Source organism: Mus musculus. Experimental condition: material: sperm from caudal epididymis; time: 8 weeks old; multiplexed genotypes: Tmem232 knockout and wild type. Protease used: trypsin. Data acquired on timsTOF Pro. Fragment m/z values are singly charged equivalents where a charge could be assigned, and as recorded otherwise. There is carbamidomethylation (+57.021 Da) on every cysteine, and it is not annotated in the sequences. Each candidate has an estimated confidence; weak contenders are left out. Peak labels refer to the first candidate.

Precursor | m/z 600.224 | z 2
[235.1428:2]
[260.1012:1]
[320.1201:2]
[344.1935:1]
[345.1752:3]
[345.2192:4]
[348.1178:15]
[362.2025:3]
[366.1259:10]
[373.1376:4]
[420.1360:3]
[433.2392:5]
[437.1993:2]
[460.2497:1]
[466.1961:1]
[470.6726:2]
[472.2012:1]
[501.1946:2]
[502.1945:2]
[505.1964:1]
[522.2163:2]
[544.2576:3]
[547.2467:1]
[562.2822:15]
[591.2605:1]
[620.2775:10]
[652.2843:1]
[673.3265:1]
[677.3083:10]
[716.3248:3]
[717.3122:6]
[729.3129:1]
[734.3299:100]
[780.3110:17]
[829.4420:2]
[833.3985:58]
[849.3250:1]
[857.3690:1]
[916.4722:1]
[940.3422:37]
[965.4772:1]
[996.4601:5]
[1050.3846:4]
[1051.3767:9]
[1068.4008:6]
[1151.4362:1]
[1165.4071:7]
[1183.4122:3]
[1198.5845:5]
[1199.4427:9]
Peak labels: 345.2192 y_3+; 460.2497 y_4+; 620.2775 y_5+; 780.3110 y_6+; 940.3422 y_7+; 470.6726 y_7++; 1068.4008 y_8+; 260.1012 b_2+; 420.1360 b_3+; 1050.3846 y_8-H2O+; 1051.3767 y_8-NH3+; 1199.4427 p+
Possible peptides:
- MQCCCDLGR [0.99]
Formula: C43H74N16O16S4
Matched intensity: 27%
From protein: Fibrillin-1 (Fbn1, Q61554)
Protein's organism: Mus musculus
Observed mass: 1198.433 Da
Residues whose order the peaks leave open: L7-R9